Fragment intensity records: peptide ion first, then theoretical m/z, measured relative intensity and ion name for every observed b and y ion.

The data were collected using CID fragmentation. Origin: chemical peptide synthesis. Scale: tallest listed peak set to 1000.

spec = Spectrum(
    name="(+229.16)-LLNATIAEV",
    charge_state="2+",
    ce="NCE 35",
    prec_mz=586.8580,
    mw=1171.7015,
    mz_array=[318.166, 343.254, 456.338, 742.466, 855.550, 926.587],
    intensity_array=[10, 1000, 940, 10, 50, 20],
    ion=["y3", "b1", "b2", "b5", "b6", "b7"]
)

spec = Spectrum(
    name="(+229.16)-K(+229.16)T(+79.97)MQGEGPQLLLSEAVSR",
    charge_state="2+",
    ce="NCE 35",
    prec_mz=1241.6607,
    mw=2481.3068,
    mz_array=[361.219, 432.257, 558.325, 561.299, 587.428, 606.851, 648.331, 699.883, 728.394, 748.373, 761.415, 768.442, 792.423, 804.915, 861.457, 874.499, 899.483, 917.999, 948.450, 961.515, 987.583, 1026.036, 1027.541, 1061.555, 1084.563, 1111.089, 1115.642, 1154.605, 1212.695, 1213.605, 1269.716, 1270.627, 1367.679, 1398.759, 1455.780, 1495.738, 1583.839, 1608.822, 1714.879, 1721.906, 1834.990, 1895.893],
    intensity_array=[10, 160, 30, 80, 240, 50, 160, 120, 50, 70, 230, 70, 50, 60, 80, 250, 230, 70, 110, 60, 250, 150, 300, 140, 180, 340, 920, 190, 410, 700, 1000, 480, 60, 160, 500, 30, 190, 60, 520, 60, 70, 20],
    ion=["y3", "y4", "y10 2+", "y5", "b1", "y11 2+", "y6", "y13 2+", "y14 2+", "b9 2+", "y7", "b2", "y15 2+", "b10 2+", "b11 2+", "y8", "b3", "b12 2+", "y17 2+", "b13 2+", "y9", "b14 2+", "b4", "b15 2+", "b5", "b16 2+", "y10", "b17 2+", "y11", "b6", "y12", "b7", "b8", "y13", "y14", "b9", "y15", "b10", "y16", "b11", "b12", "y17"]
)

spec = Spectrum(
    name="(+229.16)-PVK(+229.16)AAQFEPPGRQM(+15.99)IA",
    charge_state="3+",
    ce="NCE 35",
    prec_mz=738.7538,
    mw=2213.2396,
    mz_array=[392.278, 427.797, 443.234, 463.315, 527.345, 600.879, 665.400, 713.927, 788.408, 869.014, 885.461, 1014.504, 1161.572, 1329.793],
    intensity_array=[34, 103, 69, 207, 310, 310, 1000, 69, 34, 34, 483, 69, 34, 69],
    ion=["b3 2+", "b4 2+", "y8 2+", "b5 2+", "b6 2+", "b7 2+", "b8 2+", "b9 2+", "y7", "b12 2+", "y8", "y9", "y10", "b8"]
)